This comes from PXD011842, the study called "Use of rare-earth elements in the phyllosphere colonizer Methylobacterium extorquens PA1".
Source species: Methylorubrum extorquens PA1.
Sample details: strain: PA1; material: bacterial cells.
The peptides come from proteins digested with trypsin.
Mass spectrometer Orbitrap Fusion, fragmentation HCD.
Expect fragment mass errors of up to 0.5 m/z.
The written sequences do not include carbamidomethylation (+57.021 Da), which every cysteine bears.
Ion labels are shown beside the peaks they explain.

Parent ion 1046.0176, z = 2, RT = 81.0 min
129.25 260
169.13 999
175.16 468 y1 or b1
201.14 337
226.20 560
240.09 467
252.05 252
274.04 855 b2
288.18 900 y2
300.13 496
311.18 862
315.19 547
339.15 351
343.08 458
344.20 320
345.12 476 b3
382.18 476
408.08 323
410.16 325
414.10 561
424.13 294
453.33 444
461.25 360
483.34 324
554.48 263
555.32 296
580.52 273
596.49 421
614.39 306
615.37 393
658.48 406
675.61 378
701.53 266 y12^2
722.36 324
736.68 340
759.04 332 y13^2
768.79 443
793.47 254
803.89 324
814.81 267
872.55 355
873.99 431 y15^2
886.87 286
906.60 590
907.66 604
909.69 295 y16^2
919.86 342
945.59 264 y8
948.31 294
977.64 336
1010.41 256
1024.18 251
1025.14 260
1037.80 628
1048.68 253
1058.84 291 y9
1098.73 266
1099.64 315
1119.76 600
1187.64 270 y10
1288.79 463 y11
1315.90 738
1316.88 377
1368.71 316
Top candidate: (carb)-MVAETDLTEIEVEKGDLR - 0.65; alternatively none of these - 0.35